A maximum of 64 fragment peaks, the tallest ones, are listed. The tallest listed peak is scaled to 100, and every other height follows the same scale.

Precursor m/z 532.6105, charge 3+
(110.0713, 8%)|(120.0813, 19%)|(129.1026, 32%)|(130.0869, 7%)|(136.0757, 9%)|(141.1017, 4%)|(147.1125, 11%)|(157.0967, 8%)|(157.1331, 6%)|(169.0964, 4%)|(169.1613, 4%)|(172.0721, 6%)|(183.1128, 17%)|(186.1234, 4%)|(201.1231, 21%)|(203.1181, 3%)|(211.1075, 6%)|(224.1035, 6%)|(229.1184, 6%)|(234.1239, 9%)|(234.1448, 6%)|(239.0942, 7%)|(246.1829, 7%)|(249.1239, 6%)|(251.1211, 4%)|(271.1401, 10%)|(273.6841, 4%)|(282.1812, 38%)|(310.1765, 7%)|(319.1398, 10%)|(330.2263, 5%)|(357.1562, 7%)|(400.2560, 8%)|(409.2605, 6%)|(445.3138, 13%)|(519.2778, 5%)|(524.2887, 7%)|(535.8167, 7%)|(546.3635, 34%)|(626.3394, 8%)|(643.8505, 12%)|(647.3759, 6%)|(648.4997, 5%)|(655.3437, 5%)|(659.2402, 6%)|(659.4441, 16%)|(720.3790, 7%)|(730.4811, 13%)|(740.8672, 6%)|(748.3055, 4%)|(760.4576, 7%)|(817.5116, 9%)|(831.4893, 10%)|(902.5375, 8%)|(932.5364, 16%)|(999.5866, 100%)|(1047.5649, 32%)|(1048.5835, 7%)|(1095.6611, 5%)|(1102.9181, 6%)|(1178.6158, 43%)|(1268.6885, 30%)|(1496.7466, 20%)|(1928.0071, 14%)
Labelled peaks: 120.0813 [F immonium], 129.1026 [a2], 130.0869 [y1-NH3], 147.1125 [y1], 157.0967 [b2], 172.0721 [int GN], 246.1829 [y2], 271.1401 [b3], 273.6841 [y5(2+)], 319.1398 [int GNF], 330.2263 [y6(2+)], 400.2560 [y8-H2O(2+)], 409.2605 [y8(2+)], 445.3138 [y4], 524.2887 [y10(2+)], 546.3635 [y5], 659.4441 [y6], 730.4811 [y7], 817.5116 [y8], 932.5364 [y9], 1047.5649 [y10], 1178.6158 [y11], 1496.7466 [y14]
Ranking:
  VGNFMDDSAITAKVK - secure, 99%
Mods: none; Elemental formula: C69H114N18O23S; Backbone bonds with an ion: 13 of 14; Precursor neutral mass: 1594.810 Da; Order taken from the database: A12-K13

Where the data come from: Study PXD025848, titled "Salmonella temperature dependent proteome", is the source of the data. The sample comes from Salmonella enterica subsp. enterica serovar Typhimurium str. 14028S. The sample: strain: 14028s (NCTC 12023); genotype: wild type; material: whole cell lysate; treatment: growth temperature 20 °C; medium: LB medium. Digestion of the proteins employed trypsin. Instrument: Q Exactive.